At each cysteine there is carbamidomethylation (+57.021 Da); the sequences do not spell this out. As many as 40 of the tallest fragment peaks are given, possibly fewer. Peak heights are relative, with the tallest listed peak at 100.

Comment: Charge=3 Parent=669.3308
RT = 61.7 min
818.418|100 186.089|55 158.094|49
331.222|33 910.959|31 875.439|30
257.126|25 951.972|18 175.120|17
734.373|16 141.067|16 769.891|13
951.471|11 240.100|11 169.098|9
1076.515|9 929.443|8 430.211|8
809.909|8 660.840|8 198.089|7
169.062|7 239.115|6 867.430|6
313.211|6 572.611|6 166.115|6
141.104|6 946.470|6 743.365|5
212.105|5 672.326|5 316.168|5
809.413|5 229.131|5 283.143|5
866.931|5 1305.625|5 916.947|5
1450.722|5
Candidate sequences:
  NAANPAFNLFWAGWDRR (confidence 99%)
Modifications: none; Molecular formula: C93H128N28O23; Theoretical neutral mass: 2004.9707 Da; Bonds covered: 9 of 16; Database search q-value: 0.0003; Taxon: Achromobacter lyticus; Specificity: one end was not made by the enzyme
Fragment annotation: 818.418 -> y13++; 186.089 -> b2; 158.094 -> a2; 331.222 -> y2; 910.959 -> y15++; 875.439 -> y14++; 257.126 -> b3; 175.120 -> y1; 734.373 -> y11++; 769.891 -> y12++; 240.100 -> b3-NH3; 169.098 -> int. PA; 1076.515 -> y8-NH3; 929.443 -> y7-NH3; 430.211 -> int. NPAF; 809.909 -> y13-NH3++; 660.840 -> y10++; 169.062 -> b2-NH3; 239.115 -> b3-H2O; 867.430 -> y14-NH3++ iso1; 313.211 -> y2-H2O; 166.115 -> y2++; 141.104 -> int. PA-CO; 946.470 -> y7; 743.365 -> y6-NH3; 212.105 -> int. NP; 672.326 -> y5-NH3; 316.168 -> int. PAF; 809.413 -> y13-H2O++; 229.131 -> a3; 283.143 -> int. ANP; 866.931 -> y14-NH3++; 1450.722 -> y11-NH3

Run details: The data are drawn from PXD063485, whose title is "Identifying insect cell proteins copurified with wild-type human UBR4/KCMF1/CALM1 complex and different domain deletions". The sample was taken from Trichoplusia ni. Experimental condition: strain: High Five cells; material: purified recombinant human UBR4/KCMF1/CALM1 complex with copurified insect proteins; extract: HisTrap affinity and size-exclusion purification. The sample was digested using trypsin. Data were collected with HCD fragmentation on Orbitrap Exploris 480.